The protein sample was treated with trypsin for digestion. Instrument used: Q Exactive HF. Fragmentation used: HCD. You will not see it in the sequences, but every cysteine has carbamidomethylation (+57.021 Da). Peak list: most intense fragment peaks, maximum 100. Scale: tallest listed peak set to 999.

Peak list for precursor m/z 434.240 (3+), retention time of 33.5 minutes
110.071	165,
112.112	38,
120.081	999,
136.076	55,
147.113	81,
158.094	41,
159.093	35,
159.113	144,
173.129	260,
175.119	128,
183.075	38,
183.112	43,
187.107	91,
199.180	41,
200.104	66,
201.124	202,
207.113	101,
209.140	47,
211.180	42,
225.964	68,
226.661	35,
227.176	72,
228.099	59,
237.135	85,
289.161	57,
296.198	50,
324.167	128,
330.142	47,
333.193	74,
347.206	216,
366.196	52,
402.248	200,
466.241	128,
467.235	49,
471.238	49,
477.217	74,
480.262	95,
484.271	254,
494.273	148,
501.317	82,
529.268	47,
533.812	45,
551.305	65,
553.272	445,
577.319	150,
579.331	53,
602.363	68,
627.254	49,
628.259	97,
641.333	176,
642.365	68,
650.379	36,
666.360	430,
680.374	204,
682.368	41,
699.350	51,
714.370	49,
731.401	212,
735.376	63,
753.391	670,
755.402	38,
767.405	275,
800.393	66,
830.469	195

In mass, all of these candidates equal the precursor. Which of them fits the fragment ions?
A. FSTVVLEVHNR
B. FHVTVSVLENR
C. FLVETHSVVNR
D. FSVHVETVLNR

D; FSVHVETVLNR. b and y ions that find a matching peak: 5 for A, 3 for B, 4 for C and 13 for D.

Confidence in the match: 99%
Peak assignments: 110.07 -> H immonium, 120.08 -> F immonium, 158.09 -> y1-NH3+, 175.12 -> y1+, 207.11 -> a2+, 289.16 -> y2+, 324.17 -> internal SVH, 402.25 -> y3+, 471.24 -> b4+, 484.27 -> y8++, 501.32 -> y4+, 533.81 -> y9++, 577.32 -> y10++, 602.36 -> y5+, 699.35 -> b6+, 714.37 -> y6-NH3+, 731.40 -> y6+, 800.39 -> b7+, 830.47 -> y7+